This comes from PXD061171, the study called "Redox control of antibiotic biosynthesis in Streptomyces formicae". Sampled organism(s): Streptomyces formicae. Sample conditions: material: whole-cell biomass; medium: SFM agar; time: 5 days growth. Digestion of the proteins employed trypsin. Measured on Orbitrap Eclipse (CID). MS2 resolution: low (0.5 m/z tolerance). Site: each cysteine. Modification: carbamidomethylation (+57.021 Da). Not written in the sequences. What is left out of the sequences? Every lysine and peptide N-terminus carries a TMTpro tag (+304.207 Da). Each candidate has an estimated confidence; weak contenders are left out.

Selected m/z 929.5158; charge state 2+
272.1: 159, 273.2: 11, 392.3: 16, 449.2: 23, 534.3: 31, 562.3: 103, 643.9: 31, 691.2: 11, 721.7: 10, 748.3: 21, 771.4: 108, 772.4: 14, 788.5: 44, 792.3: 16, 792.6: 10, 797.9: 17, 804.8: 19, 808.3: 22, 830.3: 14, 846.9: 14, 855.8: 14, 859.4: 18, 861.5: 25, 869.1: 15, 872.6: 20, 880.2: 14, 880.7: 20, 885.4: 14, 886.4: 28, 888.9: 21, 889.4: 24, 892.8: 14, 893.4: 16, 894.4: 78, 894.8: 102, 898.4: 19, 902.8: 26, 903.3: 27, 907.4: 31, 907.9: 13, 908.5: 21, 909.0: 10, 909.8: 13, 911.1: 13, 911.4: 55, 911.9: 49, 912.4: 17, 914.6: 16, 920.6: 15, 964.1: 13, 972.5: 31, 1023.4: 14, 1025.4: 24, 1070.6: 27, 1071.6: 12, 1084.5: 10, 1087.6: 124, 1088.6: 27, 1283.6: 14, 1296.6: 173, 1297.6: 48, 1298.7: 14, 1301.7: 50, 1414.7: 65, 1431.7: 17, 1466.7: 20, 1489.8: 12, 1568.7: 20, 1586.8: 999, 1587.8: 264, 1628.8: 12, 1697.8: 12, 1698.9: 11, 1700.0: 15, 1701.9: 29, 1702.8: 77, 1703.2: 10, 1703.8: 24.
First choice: SGLPEAIDTILGDPR
ID confidence: near certain
PTMs: only the fixed ones
Formula: C75[13C]7H137N19[15N]2O27
Theoretical neutral mass: 1857.0168 Da
Error: +0.1 ppm
Share of listed intensity explained: 65%
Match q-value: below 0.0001
Fragment ions: 272.1 = y2 | 449.2 = b2 | 534.3 = a3 | 562.3 = b3 | 771.4 = y7 | 772.4 = y7 isotope | 788.5 = b5 | 886.4 = y8 | 972.5 = b7 | 1070.6 = y10 | 1071.6 = y10 isotope | 1087.6 = b8 | 1088.6 = b8 isotope | 1296.6 = y12 | 1297.6 = y12 isotope | 1301.7 = b10 | 1414.7 = b11 | 1568.7 = b13-18 | 1586.8 = b13 | 1587.8 = b13 isotope